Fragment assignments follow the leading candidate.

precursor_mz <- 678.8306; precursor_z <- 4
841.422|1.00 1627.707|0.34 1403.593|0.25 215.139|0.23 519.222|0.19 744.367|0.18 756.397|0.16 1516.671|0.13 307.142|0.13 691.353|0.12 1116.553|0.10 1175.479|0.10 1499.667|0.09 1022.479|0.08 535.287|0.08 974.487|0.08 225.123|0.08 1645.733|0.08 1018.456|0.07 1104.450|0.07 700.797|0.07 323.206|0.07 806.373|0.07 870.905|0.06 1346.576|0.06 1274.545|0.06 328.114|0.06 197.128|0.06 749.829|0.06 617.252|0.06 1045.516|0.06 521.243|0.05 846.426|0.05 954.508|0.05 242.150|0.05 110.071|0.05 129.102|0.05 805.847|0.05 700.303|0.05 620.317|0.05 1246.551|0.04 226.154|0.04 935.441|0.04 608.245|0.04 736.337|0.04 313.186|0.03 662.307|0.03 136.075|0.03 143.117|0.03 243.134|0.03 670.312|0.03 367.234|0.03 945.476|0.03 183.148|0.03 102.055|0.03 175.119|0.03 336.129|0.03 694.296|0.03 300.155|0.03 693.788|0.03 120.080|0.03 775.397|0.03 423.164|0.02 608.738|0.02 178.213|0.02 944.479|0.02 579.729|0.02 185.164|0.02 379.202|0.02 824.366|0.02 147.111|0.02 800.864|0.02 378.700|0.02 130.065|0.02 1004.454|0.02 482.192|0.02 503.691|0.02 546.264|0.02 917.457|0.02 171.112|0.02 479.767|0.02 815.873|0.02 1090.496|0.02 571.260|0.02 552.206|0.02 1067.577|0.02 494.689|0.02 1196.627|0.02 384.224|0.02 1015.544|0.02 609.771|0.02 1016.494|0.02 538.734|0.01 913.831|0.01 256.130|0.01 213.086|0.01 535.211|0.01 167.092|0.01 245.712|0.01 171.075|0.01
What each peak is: [(147.111, "y1+ +K"), (307.142, "y2+ +C[Carbamidomethyl]"), (519.222, "y4+ +PD"), (744.367, "y6+ +PK"), (841.422, "y7+ +P"), (954.508, "y8+ +L"), (1067.577, "y9+ +I"), (1196.627, "y10+ +E"), (243.134, "b2+ +EL"), (300.155, "b3+ +G"), (1516.671, "b14+"), (1645.733, "b15+ +E"), (129.102, "y1-H2O+"), (225.123, "b2-H2O+"), (700.303, "b13-H2O++"), (700.797, "b13-NH3++"), (1499.667, "b14-NH3+"), (749.829, "b14-H2O++"), (1627.707, "b15-H2O+"), (870.905, "b16-H2O++"), (102.055, "a1+"), (215.139, "a2+"), (143.117, "int LG-CO"), (171.112, "int LG"), (213.086, "int PD"), (226.154, "int PK"), (323.206, "int PPK"), (535.287, "int PPKPD"), (110.071, "H immonium")]
Candidates, best first:
  ELGLENSHDGHNNVEILPPKPDC[Carbamidomethyl]K (90%)
PTMs: carbamidomethylation on C23; Error: -1.5 ppm; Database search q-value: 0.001; Neutral mass: 2711.293 Da

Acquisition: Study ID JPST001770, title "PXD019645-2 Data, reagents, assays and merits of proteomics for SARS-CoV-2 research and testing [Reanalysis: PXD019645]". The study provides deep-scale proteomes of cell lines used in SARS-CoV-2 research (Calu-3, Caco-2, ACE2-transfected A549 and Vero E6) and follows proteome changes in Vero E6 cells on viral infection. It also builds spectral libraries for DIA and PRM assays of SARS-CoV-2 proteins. Protease: trypsin. Run on Orbitrap Fusion Lumos.